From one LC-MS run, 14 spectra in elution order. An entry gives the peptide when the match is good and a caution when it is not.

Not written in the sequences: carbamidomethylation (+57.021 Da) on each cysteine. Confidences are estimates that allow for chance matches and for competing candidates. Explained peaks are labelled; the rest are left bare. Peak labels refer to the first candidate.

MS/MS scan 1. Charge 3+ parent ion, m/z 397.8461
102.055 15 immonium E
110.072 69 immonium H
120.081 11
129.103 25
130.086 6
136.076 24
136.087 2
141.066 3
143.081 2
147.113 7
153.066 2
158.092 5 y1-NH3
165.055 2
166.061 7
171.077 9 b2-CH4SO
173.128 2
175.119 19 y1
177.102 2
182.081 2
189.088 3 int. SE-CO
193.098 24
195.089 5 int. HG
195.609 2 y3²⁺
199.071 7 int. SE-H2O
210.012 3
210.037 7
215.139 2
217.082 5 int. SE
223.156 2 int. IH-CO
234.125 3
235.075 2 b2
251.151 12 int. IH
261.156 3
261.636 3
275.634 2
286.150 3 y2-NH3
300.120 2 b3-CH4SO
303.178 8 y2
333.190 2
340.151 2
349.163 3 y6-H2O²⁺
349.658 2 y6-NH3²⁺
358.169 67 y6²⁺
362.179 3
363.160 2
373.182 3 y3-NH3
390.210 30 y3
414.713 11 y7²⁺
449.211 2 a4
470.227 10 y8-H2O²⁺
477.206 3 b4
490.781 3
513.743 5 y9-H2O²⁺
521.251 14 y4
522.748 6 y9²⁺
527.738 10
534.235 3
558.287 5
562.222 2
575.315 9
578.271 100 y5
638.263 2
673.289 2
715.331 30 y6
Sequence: M(+15.99)SEIHGMSQR
Confidence in the match: 99%
Mods: oxidation on M1; Protein: Indole pyruvate ferredoxin/flavodoxin oxidoreductase (iorB, Q181W6); Stretches of unproven order: none

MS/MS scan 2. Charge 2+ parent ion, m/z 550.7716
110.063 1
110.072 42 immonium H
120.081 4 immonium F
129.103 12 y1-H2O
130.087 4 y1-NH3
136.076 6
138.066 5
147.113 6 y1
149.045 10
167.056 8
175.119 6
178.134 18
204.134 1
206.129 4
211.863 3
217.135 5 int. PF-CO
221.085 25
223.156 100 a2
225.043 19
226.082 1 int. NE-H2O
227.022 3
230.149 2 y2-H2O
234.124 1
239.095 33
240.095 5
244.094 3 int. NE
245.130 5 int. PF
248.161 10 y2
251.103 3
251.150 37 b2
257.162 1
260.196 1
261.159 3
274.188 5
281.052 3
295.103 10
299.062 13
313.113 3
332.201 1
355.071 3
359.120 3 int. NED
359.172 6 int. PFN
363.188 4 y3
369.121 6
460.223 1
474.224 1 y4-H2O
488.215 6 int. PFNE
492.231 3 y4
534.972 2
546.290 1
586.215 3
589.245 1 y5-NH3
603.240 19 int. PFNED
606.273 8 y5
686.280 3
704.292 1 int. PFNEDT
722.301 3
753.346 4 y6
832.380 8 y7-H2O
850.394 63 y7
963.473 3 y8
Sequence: HIPFNEDTK
Confidence in the match: 99%
Mods: none; Protein: Methyltransferase domain-containing protein (CD630_32120, Q17ZV4); Stretches of unproven order: none

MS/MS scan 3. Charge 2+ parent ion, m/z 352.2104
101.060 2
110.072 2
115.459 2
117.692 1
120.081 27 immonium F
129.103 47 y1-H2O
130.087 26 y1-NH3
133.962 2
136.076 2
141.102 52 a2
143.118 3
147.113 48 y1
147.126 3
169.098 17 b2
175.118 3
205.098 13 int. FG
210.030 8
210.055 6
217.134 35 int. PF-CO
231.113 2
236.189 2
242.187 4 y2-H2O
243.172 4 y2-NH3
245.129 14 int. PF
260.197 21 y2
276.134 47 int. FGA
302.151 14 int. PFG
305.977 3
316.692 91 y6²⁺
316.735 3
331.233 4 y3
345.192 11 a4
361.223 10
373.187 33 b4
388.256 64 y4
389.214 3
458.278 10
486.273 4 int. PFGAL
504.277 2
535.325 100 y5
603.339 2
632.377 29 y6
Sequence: APFGALK
Confidence in the match: 99%
Mods: none; Protein: Alpha-amylase (CD630_08860, Q18A77); Stretches of unproven order: none

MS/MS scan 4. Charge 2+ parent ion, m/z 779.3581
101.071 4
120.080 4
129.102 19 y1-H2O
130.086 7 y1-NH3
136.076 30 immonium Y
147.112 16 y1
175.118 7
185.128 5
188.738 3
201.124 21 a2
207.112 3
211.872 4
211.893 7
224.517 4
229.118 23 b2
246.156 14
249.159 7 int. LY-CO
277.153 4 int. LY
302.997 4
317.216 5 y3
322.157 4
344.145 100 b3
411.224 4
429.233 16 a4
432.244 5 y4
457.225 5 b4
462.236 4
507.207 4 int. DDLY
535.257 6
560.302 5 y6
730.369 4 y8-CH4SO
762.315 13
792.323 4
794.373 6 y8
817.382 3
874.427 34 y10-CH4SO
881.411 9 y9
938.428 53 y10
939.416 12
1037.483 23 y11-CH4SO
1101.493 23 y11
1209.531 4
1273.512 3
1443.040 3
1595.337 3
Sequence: LDDLYGSSM(+15.99)GADAVK
Confidence in the match: 99%
Mods: oxidation on M9; Protein: Peptidase, M16 family (CD630_26610, Q182Z5); Stretches of unproven order: L1-D2, S8-M9, G10-A11, A13-V14

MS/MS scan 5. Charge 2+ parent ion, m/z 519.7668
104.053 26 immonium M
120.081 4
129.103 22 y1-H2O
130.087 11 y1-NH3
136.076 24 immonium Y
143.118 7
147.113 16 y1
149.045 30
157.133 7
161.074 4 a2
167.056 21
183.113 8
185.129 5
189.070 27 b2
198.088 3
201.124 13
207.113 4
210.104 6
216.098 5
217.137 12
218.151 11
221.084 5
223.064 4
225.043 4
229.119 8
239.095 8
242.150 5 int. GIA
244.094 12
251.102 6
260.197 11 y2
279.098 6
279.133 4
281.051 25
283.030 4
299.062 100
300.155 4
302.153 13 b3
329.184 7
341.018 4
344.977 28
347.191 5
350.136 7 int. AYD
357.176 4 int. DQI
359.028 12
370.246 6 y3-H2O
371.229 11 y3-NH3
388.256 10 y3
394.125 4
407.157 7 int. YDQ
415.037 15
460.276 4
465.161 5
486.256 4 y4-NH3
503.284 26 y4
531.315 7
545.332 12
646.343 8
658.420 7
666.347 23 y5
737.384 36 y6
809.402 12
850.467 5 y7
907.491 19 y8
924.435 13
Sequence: MGIAYDQIK
Confidence in the match: 99%
Mods: none; Protein: (R)-2-hydroxy-4-methylpentanoate CoA-transferase (hadA, Q5U921); Stretches of unproven order: none

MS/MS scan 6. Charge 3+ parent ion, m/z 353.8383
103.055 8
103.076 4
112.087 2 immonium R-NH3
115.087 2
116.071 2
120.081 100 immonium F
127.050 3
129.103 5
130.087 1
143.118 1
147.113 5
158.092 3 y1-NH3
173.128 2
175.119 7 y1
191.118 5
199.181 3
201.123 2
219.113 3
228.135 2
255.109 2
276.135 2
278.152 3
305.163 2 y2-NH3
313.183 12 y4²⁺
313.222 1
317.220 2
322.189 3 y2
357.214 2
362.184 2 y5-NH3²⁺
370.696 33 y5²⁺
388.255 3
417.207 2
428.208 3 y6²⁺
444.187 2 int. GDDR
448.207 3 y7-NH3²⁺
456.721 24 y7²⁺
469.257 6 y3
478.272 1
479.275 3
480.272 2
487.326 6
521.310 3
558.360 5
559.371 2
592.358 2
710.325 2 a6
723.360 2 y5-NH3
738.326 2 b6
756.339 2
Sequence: FGDDRFFR
Confidence in the match: 99%
Mods: none; Protein: Trehalose-6-phosphate hydrolase (treA, Q184S7); Stretches of unproven order: none

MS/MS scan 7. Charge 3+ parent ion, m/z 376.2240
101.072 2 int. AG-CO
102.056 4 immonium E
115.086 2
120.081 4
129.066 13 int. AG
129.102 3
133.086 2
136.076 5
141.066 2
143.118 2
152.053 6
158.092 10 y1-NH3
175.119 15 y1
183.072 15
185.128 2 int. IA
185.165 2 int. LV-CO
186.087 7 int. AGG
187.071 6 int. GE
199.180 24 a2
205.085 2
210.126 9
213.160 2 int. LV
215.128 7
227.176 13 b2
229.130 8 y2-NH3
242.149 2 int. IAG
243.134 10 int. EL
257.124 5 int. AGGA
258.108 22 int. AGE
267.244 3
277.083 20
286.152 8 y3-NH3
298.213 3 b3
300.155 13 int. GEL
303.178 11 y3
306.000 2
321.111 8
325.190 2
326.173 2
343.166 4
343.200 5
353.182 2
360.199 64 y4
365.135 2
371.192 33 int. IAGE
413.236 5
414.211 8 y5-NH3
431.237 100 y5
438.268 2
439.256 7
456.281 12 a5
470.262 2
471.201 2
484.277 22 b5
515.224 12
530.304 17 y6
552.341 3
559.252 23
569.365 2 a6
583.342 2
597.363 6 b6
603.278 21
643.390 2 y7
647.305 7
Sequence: IIAGELVAGGAR
Confidence in the match: 99%
Mods: none; Protein: Ferredoxin/flavodoxin oxidoreductase,alpha subunit (CD630_01160, Q18CK8); Stretches of unproven order: G4-E5, G10-A11

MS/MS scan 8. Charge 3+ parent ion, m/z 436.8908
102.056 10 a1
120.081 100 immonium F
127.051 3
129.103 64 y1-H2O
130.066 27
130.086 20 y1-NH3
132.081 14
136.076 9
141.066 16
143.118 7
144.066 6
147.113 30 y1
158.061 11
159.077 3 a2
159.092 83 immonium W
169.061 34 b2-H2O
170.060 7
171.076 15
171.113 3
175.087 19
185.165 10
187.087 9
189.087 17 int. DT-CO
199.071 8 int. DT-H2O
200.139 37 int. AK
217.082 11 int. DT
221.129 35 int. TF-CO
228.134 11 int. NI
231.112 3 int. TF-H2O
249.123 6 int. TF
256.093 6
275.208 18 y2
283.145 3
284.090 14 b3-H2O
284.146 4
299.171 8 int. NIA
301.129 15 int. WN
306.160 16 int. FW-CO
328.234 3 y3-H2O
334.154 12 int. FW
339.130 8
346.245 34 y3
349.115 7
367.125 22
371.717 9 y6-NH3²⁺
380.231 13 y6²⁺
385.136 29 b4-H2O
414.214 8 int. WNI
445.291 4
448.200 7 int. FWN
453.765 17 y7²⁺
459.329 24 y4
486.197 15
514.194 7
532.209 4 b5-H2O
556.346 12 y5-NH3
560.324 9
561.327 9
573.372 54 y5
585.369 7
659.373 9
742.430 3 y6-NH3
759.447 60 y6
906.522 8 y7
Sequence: EGDTFWNIAKK
Confidence in the match: 99%
Mods: none; Protein: Spore coat protein (sipL, Q181G7); Stretches of unproven order: E1-T4

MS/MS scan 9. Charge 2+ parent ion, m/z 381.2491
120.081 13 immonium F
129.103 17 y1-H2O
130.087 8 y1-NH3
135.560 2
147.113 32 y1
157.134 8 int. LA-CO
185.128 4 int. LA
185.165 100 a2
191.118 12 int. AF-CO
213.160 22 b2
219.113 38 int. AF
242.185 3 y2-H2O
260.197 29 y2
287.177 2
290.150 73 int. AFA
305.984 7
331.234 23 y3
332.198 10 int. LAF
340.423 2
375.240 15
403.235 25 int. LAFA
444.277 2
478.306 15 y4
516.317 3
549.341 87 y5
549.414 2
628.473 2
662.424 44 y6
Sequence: VLAFAIK
Confidence in the match: 99%
Mods: none; Protein: P-type Ca(2+) transporter (CD630_25030, Q182I9); Stretches of unproven order: none

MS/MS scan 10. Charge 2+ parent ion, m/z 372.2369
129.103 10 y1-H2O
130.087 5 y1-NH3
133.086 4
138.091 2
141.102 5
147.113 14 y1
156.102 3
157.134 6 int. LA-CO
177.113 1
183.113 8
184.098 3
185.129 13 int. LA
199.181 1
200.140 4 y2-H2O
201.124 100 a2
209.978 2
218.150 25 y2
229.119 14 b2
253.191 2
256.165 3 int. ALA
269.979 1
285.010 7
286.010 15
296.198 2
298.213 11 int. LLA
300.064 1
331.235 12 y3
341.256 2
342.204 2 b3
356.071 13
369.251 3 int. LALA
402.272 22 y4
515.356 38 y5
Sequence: DLLALAK
Confidence in the match: 95%
Mods: none; Protein: inorganic diphosphatase (ppaC, Q18D73); Stretches of unproven order: D1-L2

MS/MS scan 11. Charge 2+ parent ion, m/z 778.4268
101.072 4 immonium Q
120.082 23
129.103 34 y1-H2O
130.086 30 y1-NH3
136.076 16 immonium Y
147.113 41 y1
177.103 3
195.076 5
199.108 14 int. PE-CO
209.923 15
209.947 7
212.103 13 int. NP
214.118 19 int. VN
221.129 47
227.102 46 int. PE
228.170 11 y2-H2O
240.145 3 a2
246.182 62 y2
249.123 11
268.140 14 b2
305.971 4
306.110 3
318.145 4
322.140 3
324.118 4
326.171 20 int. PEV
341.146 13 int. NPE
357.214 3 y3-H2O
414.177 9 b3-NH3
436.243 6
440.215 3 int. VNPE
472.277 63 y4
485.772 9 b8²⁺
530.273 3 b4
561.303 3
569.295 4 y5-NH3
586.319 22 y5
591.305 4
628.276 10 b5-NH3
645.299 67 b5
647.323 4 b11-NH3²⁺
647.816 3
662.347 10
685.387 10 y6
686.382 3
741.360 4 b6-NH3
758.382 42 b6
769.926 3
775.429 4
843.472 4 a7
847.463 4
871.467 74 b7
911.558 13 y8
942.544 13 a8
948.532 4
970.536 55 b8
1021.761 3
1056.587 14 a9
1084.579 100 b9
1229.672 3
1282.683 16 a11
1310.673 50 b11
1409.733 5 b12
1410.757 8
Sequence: (-17.03)-QRYVDLIVNPEVK
Confidence in the match: 99%
Mods: cyclisation to pyroglutamate on the N-terminus; Protein: Lysine--tRNA ligase (lysS, Q181F2); Stretches of unproven order: Q1-R2, Y3-V4, P10-E11

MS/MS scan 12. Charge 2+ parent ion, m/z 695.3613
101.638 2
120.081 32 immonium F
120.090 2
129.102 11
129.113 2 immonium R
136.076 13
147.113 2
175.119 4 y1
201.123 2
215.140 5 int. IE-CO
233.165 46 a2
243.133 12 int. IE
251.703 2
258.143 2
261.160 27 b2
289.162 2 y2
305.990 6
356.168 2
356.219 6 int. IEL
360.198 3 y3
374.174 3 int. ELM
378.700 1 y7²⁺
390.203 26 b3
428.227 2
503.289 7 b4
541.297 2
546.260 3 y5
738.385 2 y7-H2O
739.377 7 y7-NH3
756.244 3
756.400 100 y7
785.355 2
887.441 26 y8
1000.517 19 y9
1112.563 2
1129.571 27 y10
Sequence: FIELMPLGEANR
Confidence in the match: 99%
Mods: none; Protein: GTP 3',8-cyclase (moaA, Q186S0); Stretches of unproven order: F1-I2, P6-L7, G8-E9

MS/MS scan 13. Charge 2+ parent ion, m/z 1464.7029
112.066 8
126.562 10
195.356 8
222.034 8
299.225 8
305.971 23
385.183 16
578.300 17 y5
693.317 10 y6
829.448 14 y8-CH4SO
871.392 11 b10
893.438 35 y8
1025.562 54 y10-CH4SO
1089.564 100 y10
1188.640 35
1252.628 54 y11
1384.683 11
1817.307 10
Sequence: IAGANASGDNLTFESEVYPVSLDAM(+15.99)NVK
Confidence in the match: 60%
Runners-up: anything else (40%)

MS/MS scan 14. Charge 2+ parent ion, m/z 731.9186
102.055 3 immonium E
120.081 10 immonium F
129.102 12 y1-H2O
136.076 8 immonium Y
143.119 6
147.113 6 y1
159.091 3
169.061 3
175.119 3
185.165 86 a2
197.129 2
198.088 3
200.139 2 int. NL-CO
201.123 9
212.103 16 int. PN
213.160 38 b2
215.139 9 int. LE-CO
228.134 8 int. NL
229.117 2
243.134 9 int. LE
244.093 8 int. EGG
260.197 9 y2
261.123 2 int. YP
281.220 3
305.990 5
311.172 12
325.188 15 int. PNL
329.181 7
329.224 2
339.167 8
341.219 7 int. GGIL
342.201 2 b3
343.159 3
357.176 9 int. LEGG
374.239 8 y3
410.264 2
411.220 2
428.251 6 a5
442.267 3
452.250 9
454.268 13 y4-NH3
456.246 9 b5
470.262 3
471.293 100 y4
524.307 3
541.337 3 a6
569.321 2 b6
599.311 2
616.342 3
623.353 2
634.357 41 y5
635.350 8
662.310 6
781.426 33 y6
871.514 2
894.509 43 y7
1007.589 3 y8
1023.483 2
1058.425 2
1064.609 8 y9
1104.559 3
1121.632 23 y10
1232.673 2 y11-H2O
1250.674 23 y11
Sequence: VLEGGILFYPNLK
Confidence in the match: 99%
Mods: none; Protein: Coenzyme A disulfide reductase (CoA-disulfide reductase) (CoADR) (CD630_17970, Q187A7); Stretches of unproven order: V1-L2

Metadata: Taxon: Clostridioides difficile 630. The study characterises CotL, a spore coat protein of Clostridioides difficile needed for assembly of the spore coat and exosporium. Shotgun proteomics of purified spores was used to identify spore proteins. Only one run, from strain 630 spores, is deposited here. The protein sample was treated with trypsin for digestion. Which instrument and fragmentation? Q Exactive HF and HCD.